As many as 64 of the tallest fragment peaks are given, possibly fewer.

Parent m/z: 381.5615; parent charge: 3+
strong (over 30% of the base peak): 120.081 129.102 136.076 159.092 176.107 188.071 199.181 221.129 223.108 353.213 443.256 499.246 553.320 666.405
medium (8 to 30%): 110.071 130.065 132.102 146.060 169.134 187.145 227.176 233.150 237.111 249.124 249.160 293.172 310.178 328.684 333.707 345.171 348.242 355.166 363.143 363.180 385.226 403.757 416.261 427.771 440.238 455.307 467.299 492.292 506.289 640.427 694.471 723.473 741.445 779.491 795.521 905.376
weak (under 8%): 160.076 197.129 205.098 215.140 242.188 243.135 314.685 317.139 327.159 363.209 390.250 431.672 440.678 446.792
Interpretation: SYLIIHQRI, leaning; else SYLLIHQRI, doubtful
Observed mass: 1141.663 Da
Ions assigned for the first candidate: y1 132.10, y3 416.26, y4 553.32, y5 666.41, y5++ 333.71, y6 779.49, y6++ 390.25, y7++ 446.79, b8++ 506.29, a2 223.11, int. IIHQ 492.29, imm(H) 110.07, imm(Y) 136.08

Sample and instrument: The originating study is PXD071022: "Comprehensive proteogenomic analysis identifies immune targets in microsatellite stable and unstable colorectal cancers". Biological source: Homo sapiens. Sample conditions: material: primary tumor tissue (colon); clinical group: colorectal adenocarcinoma; extract: HLA class I peptides (W6/32 immunoprecipitation). Sample preparation did not include digestion with a protease. Mass spectrometer: Orbitrap Ascend.